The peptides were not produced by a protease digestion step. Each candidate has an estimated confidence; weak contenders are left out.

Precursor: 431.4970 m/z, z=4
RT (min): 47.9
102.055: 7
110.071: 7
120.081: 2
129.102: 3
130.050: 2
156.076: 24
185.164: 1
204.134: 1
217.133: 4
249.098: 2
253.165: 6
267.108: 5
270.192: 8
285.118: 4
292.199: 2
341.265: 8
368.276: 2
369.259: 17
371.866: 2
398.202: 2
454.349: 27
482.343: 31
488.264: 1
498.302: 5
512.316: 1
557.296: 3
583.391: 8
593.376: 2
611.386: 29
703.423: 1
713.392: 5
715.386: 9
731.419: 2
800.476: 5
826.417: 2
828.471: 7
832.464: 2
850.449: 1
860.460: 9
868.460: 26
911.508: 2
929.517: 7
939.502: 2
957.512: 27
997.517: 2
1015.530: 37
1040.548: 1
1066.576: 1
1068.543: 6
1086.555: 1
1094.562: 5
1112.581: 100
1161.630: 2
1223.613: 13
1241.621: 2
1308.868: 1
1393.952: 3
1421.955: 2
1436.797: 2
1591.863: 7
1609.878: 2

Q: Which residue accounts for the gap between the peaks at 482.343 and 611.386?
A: The two peaks differ by 129.043; this matches glutamate (E), residue mass 129.043.

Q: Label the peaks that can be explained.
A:
156.076: y1
285.118: y2
398.202: y3
868.460: y7
1015.530: y8
1112.581: y9
1241.621: y10
1609.878: y13
270.192: b2
369.259: b3
482.343: b4
611.386: b5
267.108: y2-H2O
850.449: y7-H2O
997.517: y8-H2O
1094.562: y9-H2O
1223.613: y10-H2O
1591.863: y13-H2O
253.165: b2-NH3
593.376: b5-H2O
341.265: a3
454.349: a4
583.391: a5
498.302: int(RVIE)
715.386: int(PFSRVQ)
102.055: immonium E
110.071: immonium H
120.081: immonium F

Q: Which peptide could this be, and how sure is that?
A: IRVIEPFSRVQIEH
Probability correct: 0.99
Runners-up: n/a

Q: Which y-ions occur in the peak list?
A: y1, y2, y3, y7, y8, y9, y10 and y13.

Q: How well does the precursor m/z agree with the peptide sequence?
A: The deviation from the calculated m/z of 431.4967 is +0.7 ppm.

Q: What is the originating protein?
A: 26S proteasome non-ATPase regulatory subunit 11 (PSMD11, Q2KI42), residues 336 to 349.

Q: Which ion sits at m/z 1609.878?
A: The identity of the m/z 1609.878 peak is y13: the last 13 residues (RVIEPFSRVQIEH), charge 1+.